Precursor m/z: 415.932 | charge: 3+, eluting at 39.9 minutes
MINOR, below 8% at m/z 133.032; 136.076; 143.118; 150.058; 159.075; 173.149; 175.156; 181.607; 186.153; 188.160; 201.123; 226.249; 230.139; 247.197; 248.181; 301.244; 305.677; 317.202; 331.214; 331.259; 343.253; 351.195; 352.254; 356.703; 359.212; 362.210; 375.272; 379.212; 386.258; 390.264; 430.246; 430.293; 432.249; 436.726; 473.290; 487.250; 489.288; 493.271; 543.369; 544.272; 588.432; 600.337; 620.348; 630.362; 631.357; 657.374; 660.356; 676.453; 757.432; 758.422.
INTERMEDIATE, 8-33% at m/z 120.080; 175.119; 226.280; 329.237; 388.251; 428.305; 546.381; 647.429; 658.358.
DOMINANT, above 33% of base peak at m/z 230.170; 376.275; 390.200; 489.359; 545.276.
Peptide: [TMT6plex]-EADIVIK[TMT6plex]
Confidence in the match: 95%
PTMs: a TMT 6/10/11-plex tag on the N-terminus and a TMT 6/10/11-plex tag on K7
Protein match: RNA polymerase II-associated protein 3 (RPAP3, Q9H6T3)
Location: 258-264
Order not fixed by the main ion series: none
Fragment matches: {"545.276": "b3", "376.275": "y1", "230.170": "whole tag", "489.359": "y2", "658.358": "b4", "757.432": "b5", "588.432": "y3", "359.212": "b1", "430.246": "b2", "331.214": "a1", "630.362": "a4"}

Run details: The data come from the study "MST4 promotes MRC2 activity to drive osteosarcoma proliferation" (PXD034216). Material from Homo sapiens was analysed. Proteolysis was carried out with trypsin. For these measurements the instrument was Orbitrap Fusion and fragmentation was done by HCD.